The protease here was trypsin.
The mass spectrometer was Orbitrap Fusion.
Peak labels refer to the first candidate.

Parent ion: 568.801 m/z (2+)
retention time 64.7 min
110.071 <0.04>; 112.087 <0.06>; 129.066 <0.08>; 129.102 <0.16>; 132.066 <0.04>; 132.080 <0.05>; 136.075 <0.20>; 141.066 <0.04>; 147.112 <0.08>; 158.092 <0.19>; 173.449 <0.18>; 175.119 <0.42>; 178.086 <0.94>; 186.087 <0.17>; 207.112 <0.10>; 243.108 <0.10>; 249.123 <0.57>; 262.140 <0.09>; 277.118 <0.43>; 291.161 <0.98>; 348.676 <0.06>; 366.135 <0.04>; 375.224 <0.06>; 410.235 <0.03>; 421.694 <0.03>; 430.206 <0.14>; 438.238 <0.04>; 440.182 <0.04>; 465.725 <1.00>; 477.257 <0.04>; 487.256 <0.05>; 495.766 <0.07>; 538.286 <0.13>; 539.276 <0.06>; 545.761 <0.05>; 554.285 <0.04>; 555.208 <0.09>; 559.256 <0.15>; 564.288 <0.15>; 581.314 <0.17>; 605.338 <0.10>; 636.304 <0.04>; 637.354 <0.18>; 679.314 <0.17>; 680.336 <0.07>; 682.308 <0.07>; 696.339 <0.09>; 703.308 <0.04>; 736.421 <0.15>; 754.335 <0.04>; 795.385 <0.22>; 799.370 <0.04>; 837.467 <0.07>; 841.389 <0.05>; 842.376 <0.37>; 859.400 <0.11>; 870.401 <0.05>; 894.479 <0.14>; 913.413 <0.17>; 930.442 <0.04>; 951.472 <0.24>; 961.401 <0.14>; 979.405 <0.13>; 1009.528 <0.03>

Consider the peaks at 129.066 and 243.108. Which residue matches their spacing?
The gap is 114.042, which matches asparagine (N), residue mass 114.043.

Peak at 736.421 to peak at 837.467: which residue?
The peaks are 101.046 apart, matching threonine (T) with residue mass 101.048.

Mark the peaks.
m/z 147.112: y1
m/z 262.140: y2
m/z 375.224: y3
m/z 538.286: y4
m/z 637.354: y5
m/z 736.421: y6
m/z 837.467: y7
m/z 129.066: b2
m/z 243.108: b3
m/z 129.102: y1-H2O
m/z 410.235: y7-H2O²⁺
m/z 495.766: y9-H2O²⁺
m/z 136.075: immonium Y

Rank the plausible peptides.
GANGTVVYLDK
Probability: 0.99

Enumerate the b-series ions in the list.
b2 and b3.